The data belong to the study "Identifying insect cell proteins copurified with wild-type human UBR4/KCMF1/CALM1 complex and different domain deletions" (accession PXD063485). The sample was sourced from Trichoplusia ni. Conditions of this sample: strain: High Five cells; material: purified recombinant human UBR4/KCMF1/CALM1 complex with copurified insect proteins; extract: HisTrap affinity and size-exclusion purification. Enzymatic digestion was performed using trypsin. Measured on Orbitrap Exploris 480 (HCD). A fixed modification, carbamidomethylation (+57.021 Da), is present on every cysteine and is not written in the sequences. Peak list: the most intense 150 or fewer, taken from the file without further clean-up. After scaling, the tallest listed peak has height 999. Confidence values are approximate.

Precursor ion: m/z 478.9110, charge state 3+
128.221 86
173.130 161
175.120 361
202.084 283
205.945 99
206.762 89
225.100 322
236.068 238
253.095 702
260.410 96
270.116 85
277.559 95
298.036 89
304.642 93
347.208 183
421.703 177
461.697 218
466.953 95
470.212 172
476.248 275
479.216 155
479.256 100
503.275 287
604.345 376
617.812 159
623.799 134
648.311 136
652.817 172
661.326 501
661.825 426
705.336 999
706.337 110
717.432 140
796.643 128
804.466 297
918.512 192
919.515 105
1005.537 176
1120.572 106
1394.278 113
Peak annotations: 175.12 y1; 347.21 y3; 476.25 y4; 604.35 y5; 717.43 y6; 804.47 y7; 918.51 y8; 1005.54 y9; 503.28 y9^2+; 1120.57 y10; 617.81 y11^2+; 661.33 y12^2+; 652.82 y12-17^2+; 173.13 a2; 202.08 internal SN; 661.83 y12^2+ 13C; 919.52 y8 13C
Top hit: ISNDSNSLKETAR
Confidence in the match: 99%
Modifications: none; Calculated mass: 1433.7110 Da; Precursor error: +0.1 ppm; Bonds covered: 11 of 12; Protein match: Kinesin-like protein KIF20B isoform X1 (LOC113499871, A0A7E5W7P1); Residues: 786-798; Protein's organism: Trichoplusia ni; Measured neutral mass: 1433.711 Da; Order not fixed by the main ion series: T11-A12